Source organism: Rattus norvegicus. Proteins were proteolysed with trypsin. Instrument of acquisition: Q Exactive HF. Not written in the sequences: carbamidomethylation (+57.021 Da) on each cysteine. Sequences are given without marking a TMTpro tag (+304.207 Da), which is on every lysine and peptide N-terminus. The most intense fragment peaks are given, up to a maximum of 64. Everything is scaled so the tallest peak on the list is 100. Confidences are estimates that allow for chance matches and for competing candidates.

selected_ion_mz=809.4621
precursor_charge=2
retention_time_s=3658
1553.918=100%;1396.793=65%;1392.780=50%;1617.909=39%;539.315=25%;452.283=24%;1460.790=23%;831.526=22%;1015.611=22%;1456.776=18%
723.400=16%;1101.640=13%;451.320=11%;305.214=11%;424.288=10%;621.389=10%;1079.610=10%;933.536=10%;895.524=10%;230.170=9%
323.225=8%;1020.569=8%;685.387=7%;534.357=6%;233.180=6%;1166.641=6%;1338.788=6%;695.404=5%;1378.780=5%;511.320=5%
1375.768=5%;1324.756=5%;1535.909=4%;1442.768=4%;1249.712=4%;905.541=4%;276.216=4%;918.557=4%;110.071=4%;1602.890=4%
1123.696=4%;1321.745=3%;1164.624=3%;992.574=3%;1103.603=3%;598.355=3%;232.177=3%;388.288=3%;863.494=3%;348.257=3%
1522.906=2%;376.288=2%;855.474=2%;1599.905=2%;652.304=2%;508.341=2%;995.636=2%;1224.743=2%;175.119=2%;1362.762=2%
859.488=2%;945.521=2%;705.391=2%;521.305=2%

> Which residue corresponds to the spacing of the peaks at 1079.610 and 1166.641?
The difference is 87.031, which corresponds to serine (S), residue mass 87.032.

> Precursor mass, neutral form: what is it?
That works out to 1616.910 Da: (m/z − 1.00728) × 2.

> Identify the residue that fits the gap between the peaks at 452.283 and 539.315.
Gap of 87.032 observed, consistent with residue mass 87.032 for serine (S).

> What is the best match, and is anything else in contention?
{"FSPSPLSM[Oxidation]K": 0.99}

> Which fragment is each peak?
1617.909: p; 539.315: b2; 452.283: b1; 831.526: y5-64; 1015.611: y7-64; 723.400: b4; 451.320: y1; 305.214: tag ion; 424.288: a1; 621.389: y3-64; 1079.610: y7; 933.536: b6; 895.524: y5; 1020.569: b7; 685.387: y3; 534.357: y2-64; 1166.641: y8; 695.404: a4; 511.320: a2; 905.541: a6; 918.557: y6-64; 992.574: a7; 1103.603: b8-64; 598.355: y2; 705.391: b4-18; 521.305: b2-18

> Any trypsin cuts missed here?
Zero.